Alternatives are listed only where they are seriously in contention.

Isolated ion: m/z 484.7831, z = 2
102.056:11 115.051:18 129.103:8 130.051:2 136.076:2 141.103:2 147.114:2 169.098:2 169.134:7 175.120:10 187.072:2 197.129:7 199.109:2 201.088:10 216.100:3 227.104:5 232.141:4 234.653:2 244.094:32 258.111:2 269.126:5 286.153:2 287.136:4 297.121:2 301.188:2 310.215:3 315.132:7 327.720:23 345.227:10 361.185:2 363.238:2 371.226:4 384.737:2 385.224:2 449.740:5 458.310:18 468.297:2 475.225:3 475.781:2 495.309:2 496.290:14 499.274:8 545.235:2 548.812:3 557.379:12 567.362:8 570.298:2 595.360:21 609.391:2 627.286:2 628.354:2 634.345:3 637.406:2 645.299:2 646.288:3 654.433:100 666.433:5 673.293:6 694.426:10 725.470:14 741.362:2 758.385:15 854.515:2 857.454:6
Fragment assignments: y1 at 175.12, y2 at 232.14, y3 at 345.23, y4 at 458.31, y5 at 557.38, y6 at 654.43, y6^2 at 327.72, y7 at 725.47, y7^2 at 363.24, y8 at 854.52, b2 at 115.05, b3 at 244.09, b4 at 315.13, y6-NH3 at 637.41, b4-H2O at 297.12, a3 at 216.10, a4 at 287.14, precursor-H2O^2 at 475.78, int. AP-CO at 141.10, int. AP at 169.10, int. PV-CO at 169.13, int. GE at 187.07, int. PV at 197.13, int. EA at 201.09, int. GEA at 258.11, int. PVI at 310.22, imm(E) at 102.06
Interpretation: GGEAPVILGR
Match confidence: 99%
Modifications: none
Molecular formula: C42H73N13O13
Calculated mass: 967.5451 Da
Error: +6.8 ppm
Matched intensity: 65%
Bond coverage: 8 of 9
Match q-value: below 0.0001
Source protein: Phosphoribosylformylglycinamidine cyclo-ligase (purM, A0A8S0WXI0)
Location: 319-328
Organism: Acididesulfobacillus acetoxydans

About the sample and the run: Sample from Acididesulfobacillus acetoxydans. Experimental condition: strain: DSM 29876; material: cells; medium: anoxic basal medium with glycerol and yeast extract; time: mid-exponential phase; treatment: nitrate as electron acceptor (20 mM nitrate). The sample was digested using trypsin. Acquisition: HCD on Orbitrap Exploris 480.